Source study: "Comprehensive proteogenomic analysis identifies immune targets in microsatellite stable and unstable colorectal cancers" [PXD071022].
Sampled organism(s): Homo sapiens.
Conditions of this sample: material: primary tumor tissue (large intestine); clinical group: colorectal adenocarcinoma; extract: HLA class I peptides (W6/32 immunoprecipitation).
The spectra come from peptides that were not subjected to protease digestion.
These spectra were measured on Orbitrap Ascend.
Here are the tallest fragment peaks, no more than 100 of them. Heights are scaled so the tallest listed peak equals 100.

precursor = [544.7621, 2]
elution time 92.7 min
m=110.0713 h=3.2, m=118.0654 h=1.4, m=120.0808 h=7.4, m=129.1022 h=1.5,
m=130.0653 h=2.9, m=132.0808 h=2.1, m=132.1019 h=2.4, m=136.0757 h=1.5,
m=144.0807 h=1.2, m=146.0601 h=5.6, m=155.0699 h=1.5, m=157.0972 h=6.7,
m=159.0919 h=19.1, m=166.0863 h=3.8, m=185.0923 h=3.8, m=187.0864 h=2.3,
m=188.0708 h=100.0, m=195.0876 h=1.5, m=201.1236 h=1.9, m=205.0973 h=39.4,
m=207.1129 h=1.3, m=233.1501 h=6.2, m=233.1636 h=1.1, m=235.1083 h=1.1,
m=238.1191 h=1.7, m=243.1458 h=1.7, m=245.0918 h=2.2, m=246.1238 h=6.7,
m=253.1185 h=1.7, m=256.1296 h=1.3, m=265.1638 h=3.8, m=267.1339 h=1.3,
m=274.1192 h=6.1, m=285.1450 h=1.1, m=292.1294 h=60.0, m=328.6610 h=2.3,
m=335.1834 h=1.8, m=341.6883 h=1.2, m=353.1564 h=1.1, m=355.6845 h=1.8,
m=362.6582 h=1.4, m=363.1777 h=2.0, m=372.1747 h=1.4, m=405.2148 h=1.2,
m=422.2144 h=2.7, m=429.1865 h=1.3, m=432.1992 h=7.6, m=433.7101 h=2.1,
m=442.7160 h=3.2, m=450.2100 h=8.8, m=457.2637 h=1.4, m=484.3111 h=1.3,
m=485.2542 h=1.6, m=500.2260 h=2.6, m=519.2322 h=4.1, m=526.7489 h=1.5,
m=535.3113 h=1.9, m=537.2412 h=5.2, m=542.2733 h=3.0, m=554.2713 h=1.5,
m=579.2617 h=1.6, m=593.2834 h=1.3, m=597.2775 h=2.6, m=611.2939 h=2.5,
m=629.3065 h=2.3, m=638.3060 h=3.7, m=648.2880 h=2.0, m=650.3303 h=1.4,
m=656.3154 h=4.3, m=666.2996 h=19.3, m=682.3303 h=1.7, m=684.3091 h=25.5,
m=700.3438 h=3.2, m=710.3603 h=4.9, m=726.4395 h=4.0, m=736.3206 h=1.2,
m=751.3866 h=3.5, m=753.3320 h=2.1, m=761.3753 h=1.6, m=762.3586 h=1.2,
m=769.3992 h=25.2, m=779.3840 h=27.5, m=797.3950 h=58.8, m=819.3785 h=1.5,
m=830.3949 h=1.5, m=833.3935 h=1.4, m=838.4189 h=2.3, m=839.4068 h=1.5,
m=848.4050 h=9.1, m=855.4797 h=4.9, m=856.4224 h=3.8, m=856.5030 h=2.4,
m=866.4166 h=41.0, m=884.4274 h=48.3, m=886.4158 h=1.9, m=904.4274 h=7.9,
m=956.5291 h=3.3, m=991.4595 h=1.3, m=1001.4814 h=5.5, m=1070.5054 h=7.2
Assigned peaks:
  205.10 y1
  292.13 y2
  405.21 y3
  833.39 y7
  904.43 y8
  1001.48 y9
  185.09 b2
  256.13 b3
  450.21 b5
  537.24 b6
  684.31 b7
  797.40 b8
  884.43 b9
  442.72 b9++
  187.09 y1-H2O
  274.12 y2-H2O
  886.42 y8-H2O
  238.12 b3-H2O
  432.20 b5-H2O
  519.23 b6-H2O
  666.30 b7-H2O
  779.38 b8-H2O
  866.42 b9-H2O
  433.71 b9-H2O++
  157.10 a2
  422.21 a5
  656.32 a7
  769.40 a8
  195.09 GH internal
  201.12 LS internal
  207.11 SF-CO internal
  235.11 SF internal
  353.16 AGHS internal
  363.18 PAGH internal
  429.19 GHSF internal
  485.25 HSFL internal
  597.28 PAGHSF internal
  110.07 immonium H
  120.08 immonium F
  159.09 immonium W
Top hit: SPAGHSFLSW, probability 99%
Formula: C51H69N13O14
Mass error: +0.9 ppm
Matched intensity: 65%
Bond coverage: 8 of 9
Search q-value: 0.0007
Protein match: Sphingomyelin phosphodiesterase 4 (SMPD4, Q9NXE4)
Protein positions: 617-626
Taxon: Homo sapiens
Measured neutral mass: 1087.510 Da